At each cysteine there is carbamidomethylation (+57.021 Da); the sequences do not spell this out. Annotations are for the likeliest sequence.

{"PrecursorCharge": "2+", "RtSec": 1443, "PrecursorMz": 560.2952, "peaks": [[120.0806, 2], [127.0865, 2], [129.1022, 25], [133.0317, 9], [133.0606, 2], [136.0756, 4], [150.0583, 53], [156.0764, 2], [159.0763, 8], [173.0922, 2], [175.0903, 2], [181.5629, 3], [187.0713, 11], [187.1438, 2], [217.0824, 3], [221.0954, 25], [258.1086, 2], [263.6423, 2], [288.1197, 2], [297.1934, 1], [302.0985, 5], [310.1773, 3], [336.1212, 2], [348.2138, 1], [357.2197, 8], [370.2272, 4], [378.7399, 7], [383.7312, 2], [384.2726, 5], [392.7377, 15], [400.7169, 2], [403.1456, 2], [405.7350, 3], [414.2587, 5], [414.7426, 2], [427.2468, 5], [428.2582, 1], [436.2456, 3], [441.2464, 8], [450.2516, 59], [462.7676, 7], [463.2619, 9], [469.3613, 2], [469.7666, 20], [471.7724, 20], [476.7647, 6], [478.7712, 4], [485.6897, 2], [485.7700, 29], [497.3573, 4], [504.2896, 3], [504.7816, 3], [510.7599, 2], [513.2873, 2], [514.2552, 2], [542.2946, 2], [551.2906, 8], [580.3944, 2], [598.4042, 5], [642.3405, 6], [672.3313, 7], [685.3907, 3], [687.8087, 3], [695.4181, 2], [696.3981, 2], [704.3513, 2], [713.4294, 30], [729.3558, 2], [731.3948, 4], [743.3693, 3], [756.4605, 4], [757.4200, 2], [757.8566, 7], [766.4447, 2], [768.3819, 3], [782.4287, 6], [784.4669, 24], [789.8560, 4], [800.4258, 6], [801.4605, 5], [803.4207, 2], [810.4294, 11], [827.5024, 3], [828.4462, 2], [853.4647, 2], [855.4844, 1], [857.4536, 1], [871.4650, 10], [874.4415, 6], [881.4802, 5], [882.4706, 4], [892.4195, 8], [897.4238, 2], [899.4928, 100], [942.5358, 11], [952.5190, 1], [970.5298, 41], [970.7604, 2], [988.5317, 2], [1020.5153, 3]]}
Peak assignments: y1 (150.0583), y2 (221.0954), y3 (336.1212), y8 (892.4195), y9 (1020.5153), y9 2+ (510.7599), b3 (384.2726), b4 (497.3573), b5 (598.4042), b6 (713.4294), b6 2+ (357.2197), b7 (784.4669), b7 2+ (392.7377), b8 (899.4928), b8 2+ (450.2516), b9 (970.5298), b9 2+ (485.7700), b5-H2O (580.3944), b6-H2O (695.4181), b6-NH3 (696.3981), b6-H2O 2+ (348.2138), b7-H2O 2+ (383.7312), b8-H2O (881.4802), b8-NH3 (882.4706), b8-H2O 2+ (441.2464), b9-H2O (952.5190), b9-H2O 2+ (476.7647), a4 (469.3613), a9 (942.5358), precursor-H2O 2+ (551.2906), internal DA-CO (159.0763), internal DA (187.0713), internal TD (217.0824), internal ADA (258.1086), internal TDA (288.1197), internal DAD (302.0985), internal TDAD (403.1456)
Best match: VKRLTDADAM, probability 99%
Modified residues: none
Elemental formula: C46H82N14O16S
Theoretical neutral mass: 1118.5754 Da
Mass error: +0.4 ppm
Backbone bonds with an ion: 9 of 9
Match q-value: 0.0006
From protein: ATP synthase F(1) complex subunit alpha, mitochondrial (ATP5F1A, P25705)
Residues: 260-269
Neutral mass: 1118.576 Da

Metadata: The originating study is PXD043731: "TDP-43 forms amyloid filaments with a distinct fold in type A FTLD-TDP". The biological material was derived from Homo sapiens. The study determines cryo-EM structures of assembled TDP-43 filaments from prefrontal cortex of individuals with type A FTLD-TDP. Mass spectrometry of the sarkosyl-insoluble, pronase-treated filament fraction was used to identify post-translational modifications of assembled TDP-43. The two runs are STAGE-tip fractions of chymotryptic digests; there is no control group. Cleaved with chymotrypsin. The instrument in this experiment was Orbitrap Eclipse; ions were fragmented by HCD.